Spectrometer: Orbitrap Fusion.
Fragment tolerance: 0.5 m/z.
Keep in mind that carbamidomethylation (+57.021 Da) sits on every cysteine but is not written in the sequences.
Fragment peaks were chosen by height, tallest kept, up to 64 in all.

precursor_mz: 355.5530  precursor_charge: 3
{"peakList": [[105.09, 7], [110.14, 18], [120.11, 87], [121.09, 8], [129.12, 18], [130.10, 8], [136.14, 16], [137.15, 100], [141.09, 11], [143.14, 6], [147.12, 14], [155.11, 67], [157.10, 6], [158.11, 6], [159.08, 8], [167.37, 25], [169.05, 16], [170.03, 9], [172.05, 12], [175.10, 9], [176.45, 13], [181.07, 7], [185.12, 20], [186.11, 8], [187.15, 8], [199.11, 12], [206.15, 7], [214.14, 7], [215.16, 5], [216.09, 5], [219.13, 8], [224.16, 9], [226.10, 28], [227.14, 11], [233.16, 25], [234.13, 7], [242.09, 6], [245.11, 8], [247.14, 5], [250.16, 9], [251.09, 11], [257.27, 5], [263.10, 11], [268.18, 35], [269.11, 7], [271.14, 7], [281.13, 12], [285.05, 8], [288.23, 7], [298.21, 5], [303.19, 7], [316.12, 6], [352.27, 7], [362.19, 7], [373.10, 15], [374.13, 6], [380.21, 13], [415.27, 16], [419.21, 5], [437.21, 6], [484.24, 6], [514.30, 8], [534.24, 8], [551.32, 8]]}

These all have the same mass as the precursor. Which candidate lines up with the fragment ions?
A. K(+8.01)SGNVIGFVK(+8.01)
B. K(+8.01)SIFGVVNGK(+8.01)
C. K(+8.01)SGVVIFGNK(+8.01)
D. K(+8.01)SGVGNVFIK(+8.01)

Candidate D, K(+8.01)SGVGNVFIK(+8.01).

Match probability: 99%
Annotated peaks: 120.11 immonium F, 137.15 y1-H2O, 141.09 b3++, 155.11 y1, 206.15 b2-H2O, 219.13 b5++, 224.16 b2, 250.16 y2-H2O, 263.10 b3-H2O, 268.18 y2, 281.13 b3, 362.19 b4-H2O, 380.21 b4, 415.27 y3, 437.21 b5, 514.30 y4, 551.32 b6